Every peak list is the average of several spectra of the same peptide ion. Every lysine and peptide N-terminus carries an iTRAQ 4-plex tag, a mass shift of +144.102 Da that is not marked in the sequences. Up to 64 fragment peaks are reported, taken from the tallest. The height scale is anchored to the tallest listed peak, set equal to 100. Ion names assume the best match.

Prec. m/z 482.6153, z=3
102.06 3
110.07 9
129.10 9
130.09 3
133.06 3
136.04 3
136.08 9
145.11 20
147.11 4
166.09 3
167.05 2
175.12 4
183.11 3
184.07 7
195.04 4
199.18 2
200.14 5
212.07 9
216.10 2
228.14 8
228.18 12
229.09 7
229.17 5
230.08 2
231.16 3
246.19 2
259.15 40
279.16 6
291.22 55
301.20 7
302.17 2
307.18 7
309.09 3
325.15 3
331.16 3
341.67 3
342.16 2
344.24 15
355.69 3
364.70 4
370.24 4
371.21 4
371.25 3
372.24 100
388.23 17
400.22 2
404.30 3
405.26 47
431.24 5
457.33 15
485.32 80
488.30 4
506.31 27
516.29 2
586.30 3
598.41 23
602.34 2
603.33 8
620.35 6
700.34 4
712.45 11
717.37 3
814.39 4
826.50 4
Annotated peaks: 291.22 -> y1 +K, 405.26 -> y2 +N, 506.31 -> y3 +T, 620.35 -> y4 +N, 259.15 -> b1 +N, 372.24 -> b2 +I, 485.32 -> b3 +I, 598.41 -> b4 +L, 712.45 -> b5 +N, 826.50 -> b6 +N, 388.23 -> y2-NH3, 488.30 -> y3-H2O, 602.34 -> y4-H2O, 603.33 -> y4-NH3, 302.17 -> y4-NH3^2+, 717.37 -> y5-NH3, 231.16 -> a1, 344.24 -> a2, 457.33 -> a3, 200.14 -> internal LN-CO, 216.10 -> internal NT, 228.14 -> internal LN, 229.09 -> internal NN, 145.11 -> intact tag
Best match: NIILNNNTNK
Confidence: 99%
Next best: none found
Monoisotopic mass: 1444.8242 Da | Backbone bonds with an ion: 9 of 9 | Order taken from the database: none

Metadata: organism=Plasmodium falciparum. Peptide fragmentation: HCD.